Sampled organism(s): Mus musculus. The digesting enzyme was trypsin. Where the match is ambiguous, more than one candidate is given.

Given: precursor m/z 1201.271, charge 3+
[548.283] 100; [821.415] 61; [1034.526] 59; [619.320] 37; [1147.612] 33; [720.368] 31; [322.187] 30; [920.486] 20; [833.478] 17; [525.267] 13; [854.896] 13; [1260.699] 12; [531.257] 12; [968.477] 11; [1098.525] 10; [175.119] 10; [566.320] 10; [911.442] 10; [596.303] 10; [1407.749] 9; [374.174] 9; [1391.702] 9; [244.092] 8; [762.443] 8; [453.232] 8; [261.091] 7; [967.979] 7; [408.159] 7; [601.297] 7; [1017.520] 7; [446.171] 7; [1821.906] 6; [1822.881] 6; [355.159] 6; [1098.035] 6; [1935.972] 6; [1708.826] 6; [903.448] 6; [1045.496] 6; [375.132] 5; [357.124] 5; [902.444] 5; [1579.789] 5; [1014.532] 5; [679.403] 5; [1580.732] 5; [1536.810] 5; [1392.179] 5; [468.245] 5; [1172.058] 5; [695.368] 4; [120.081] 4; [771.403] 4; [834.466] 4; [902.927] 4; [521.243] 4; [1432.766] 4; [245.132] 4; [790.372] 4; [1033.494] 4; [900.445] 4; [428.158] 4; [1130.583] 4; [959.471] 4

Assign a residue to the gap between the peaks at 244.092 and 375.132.
The match is methionine (M): gap 131.040, residue mass 131.040.

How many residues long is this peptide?
Residue count: 31.

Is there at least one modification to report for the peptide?
No modifications to list.

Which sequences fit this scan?
ENMAYTVEGIRSDIEILMEFLLNVTTAPEFR
Confidence in the match: secure

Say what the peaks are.
y1+: 175.119
y2+: 322.187
y4+: 548.283
y5+: 619.320
y6+: 720.368
y7+: 821.415
y8+: 920.486
y9+: 1034.526
y10+: 1147.612
y11+: 1260.699
y12+: 1407.749
y13+: 1536.810
b2+: 244.092
b3+: 375.132
b4+: 446.171
b14++: 790.372
b15++: 854.896
b16++: 911.442
b17++: 967.979
b18++: 1033.494
y4-NH3+: 531.257
y8-NH3+: 903.448
y10-NH3+: 1130.583
b3-H2O+: 357.124
b4-H2O+: 428.158
b16-NH3++: 902.927
b17-NH3++: 959.471
internal-LM: 245.132
internal-ME: 261.091
internal-LME: 374.174
internal-MEF: 408.159
internal-LMEF: 521.243
immonium F: 120.081
b17++ isotope: 968.477

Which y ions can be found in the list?
y1, y2, y4, y5, y6, y7, y8, y9, y10, y11, y12 and y13.

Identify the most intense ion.
m/z 548.283 is identified as y4+, representing the last 4 residues (PEFR), charge 1+.